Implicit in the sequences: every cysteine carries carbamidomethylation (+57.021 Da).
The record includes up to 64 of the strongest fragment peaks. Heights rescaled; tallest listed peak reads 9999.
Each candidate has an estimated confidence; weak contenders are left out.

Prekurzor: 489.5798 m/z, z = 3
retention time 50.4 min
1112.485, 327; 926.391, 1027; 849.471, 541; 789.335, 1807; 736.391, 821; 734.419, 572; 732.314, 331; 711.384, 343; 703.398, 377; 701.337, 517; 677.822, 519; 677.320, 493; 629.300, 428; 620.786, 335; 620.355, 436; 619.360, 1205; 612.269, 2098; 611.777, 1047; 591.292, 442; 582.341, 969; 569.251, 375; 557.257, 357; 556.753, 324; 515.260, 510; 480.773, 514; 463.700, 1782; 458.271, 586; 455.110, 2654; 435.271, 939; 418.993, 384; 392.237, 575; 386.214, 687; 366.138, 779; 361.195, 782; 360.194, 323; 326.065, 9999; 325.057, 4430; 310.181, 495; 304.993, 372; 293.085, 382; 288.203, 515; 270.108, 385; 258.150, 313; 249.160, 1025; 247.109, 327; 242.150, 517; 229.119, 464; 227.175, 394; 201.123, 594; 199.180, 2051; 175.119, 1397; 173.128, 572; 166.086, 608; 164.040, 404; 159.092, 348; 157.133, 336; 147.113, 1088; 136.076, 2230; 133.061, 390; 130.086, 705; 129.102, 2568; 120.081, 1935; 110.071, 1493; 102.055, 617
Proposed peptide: ILQSVHGYFSCR 99%
Formula: C65H99N19O18S | Matched intensity: 32% | Bonds covered: 8 of 11 | Precursor neutral mass: 1465.718 Da
Explained peaks:
1112.485, 327 (y(9)); 926.391, 1027 (y(7)); 849.471, 541 (?); 789.335, 1807 (y(6)); 736.391, 821 (?); 734.419, 572 (?); 732.314, 331 (y(5)); 711.384, 343 (?); 703.398, 377 (?); 701.337, 517 (?); 677.822, 519 (y(11)^2+ isotope); 677.320, 493 (y(11)^2+); 629.300, 428 (?); 620.786, 335 (y(10)^2+); 620.355, 436 (?); 619.360, 1205 (?); 612.269, 2098 (y(10)-NH3^2+); 611.777, 1047 (y(10)-H2O^2+); 591.292, 442 (?); 582.341, 969 (?); 569.251, 375 (y(4)); 557.257, 357 (y(9)^2+ isotope); 556.753, 324 (y(9)^2+); 515.260, 510 (?); 480.773, 514 (?); 463.700, 1782 (y(7)^2+); 458.271, 586 (?); 455.110, 2654 (?); 435.271, 939 (?); 418.993, 384 (?); 392.237, 575 (?); 386.214, 687 (?); 366.138, 779 (?); 361.195, 782 (?); 360.194, 323 (?); 326.065, 9999 (?); 325.057, 4430 (?); 310.181, 495 (?); 304.993, 372 (?); 293.085, 382 (?); 288.203, 515 (?); 270.108, 385 (?); 258.150, 313 (?); 249.160, 1025 (?); 247.109, 327 (?); 242.150, 517 (?); 229.119, 464 (?); 227.175, 394 (b(2)); 201.123, 594 (?); 199.180, 2051 (a(2)); 175.119, 1397 (y(1)); 173.128, 572 (?); 166.086, 608 (?); 164.040, 404 (?); 159.092, 348 (?); 157.133, 336 (?); 147.113, 1088 (?); 136.076, 2230 (immonium Y); 133.061, 390 (?); 130.086, 705 (?); 129.102, 2568 (?); 120.081, 1935 (immonium F); 110.071, 1493 (immonium H); 102.055, 617 (?)

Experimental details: Proteins were digested with trypsin. The mass spectrometer used was Q Exactive HF-X, with HCD as the fragmentation method.